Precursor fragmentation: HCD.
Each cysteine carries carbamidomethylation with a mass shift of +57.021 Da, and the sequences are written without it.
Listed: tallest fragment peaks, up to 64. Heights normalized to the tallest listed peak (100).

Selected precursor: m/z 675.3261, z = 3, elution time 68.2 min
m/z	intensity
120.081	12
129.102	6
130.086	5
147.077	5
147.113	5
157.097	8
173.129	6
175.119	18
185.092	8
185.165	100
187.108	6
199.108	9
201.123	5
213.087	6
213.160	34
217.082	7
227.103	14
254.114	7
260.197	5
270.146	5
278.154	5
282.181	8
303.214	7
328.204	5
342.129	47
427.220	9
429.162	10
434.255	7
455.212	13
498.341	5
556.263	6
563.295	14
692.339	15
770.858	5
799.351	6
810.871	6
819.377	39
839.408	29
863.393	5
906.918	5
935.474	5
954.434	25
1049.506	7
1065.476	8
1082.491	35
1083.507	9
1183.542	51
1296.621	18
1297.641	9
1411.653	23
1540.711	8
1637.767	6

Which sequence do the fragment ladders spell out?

For precursor m/z 675.3261 and charge 3+: neutral mass 2022.956 Da.

Series: y; read from: C-terminus; start: water plus a proton (19.018):
y1 175.119: +156.101 = R
y2 303.214: +128.095 = K
y3 434.255: +131.041 = M
y4 563.295: +129.040 = E
y5 692.339: +129.044 = E
y6 839.408: +147.069 = F
y7 954.434: +115.026 = D
y8 1082.491: +128.057 = Q
y9 1183.542: +101.051 = T
y10 1296.621: +113.079 = L/I
y11 1411.653: +115.032 = D
How far from the last y ion to MH+? 612.31 = a gap (residues unknown)

Putting the steps together: <612.31>DLTQDFEEMKR. This is not a full sequence. I and L are not distinguished.

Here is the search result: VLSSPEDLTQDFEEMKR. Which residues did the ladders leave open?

VLSSPE weighs 612.312, for the gap of 612.31.
Peptide mass: 2022.957 Da (calculated).

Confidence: very high
Interpreted peaks:
- 175.119: y1+
- 303.214: y2+
- 434.255: y3+
- 563.295: y4+
- 692.339: y5+
- 839.408: y6+
- 954.434: y7+
- 1082.491: y8+
- 1183.542: y9+
- 1296.621: y10+
- 1411.653: y11+
- 770.858: y12++
- 819.377: y13++
- 213.160: b2+
- 1065.476: y8-NH3+
- 810.871: y13-NH3++
- 282.181: b3-H2O+
- 185.165: a2+
- 157.097: SP-CO internal
- 173.129: LS-CO internal
- 185.092: SP internal
- 199.108: PE-CO internal
- 201.123: LS internal
- 227.103: PE internal
- 342.129: PED internal
- 429.162: SPED internal
- 455.212: PEDL internal
- 556.263: PEDLT internal
- 120.081: F immonium